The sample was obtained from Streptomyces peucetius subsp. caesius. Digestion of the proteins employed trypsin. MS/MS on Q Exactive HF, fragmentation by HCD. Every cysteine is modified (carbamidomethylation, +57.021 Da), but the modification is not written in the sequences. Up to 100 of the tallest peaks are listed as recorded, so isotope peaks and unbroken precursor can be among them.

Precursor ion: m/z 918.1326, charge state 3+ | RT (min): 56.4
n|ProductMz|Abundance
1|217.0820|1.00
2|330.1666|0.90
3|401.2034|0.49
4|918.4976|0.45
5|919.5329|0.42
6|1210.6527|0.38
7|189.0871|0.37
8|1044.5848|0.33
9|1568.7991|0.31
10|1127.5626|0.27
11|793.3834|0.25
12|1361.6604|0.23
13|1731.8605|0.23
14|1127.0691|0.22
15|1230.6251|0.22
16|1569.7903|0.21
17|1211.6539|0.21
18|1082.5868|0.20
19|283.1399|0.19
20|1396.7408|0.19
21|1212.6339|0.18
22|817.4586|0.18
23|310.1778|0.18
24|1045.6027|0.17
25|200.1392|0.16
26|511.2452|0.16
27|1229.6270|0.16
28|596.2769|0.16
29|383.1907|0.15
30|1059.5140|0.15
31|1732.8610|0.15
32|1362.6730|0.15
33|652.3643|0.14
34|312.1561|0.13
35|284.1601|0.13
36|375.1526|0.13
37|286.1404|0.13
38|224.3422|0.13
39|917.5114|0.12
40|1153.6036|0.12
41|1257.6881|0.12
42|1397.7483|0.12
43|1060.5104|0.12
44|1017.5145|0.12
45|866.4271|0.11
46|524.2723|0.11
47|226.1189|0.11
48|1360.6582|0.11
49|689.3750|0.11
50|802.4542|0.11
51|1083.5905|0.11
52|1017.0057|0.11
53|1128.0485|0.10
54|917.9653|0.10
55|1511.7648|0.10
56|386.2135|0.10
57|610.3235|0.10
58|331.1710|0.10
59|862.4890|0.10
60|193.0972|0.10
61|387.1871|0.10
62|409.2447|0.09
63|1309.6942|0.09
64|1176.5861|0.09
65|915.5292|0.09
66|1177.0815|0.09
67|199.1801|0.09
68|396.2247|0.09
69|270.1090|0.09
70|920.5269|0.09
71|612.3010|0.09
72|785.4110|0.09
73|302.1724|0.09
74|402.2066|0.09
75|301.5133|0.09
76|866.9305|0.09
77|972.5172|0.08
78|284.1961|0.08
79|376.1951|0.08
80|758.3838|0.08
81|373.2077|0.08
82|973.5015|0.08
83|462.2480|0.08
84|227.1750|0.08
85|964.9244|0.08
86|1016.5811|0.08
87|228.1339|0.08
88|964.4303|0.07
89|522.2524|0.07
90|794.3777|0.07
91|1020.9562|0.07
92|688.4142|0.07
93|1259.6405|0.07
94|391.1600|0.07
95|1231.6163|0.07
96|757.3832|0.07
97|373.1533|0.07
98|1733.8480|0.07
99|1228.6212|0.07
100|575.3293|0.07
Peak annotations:
y2 310.1778
y3 409.2447
y4 524.2723
y5 652.3643
y7 862.4890
y9 1082.5868
y10 1153.6036
y11 1210.6527
y12 1309.6942
y13 1396.7408
y14 1511.7648
y15 1568.7991
y16 1731.8605
y16++ 866.4271
y18++ 973.5015
y19++ 1017.0057
y21++ 1127.0691
y22++ 1176.5861
b2 217.0820
b3 330.1666
b4 401.2034
y24-H2O++ 1259.6405
b3-H2O 312.1561
b4-H2O 383.1907
a2 189.0871
a3 302.1724
a4 373.2077
internal AVG 228.1339
internal LAV 284.1961
b3 isotope 331.1710
b4 isotope 402.2066
y16++ isotope 866.9305
y19++ isotope 1017.5145
y9 isotope 1083.5905
y21++ isotope 1127.5626
y22++ isotope 1177.0815
y11 isotope 1211.6539
y13 isotope 1397.7483
y15 isotope 1569.7903
y16 isotope 1732.8610
Suggested sequence: SELAVGYSTLYGDSVGAYGPIKDVYK (99%)
Modifications: none
Chemical formula: C126H190N28O41
Calculated monoisotopic mass: 2751.3643 Da
Precursor error: +4.2 ppm
Intensity explained: 51%
Bonds covered: 19 of 25
Protein match: Glutamine-dependent NAD(+) synthetase (nadE, A0ABY6I461)
Residues: 436-461
Organism: Streptomyces peucetius
Neutral mass: 2751.376 Da
Residues whose order the peaks leave open: S1-E2, G6-Y7, T9-L10, Y18-G19, P20-I21, Y25-K26
Apparently also in the isolation window: STGEVMGIDSVFGTAYAK [z=2] - b4 375.1526, y6 610.3235, y7 757.3832, y12 1228.6212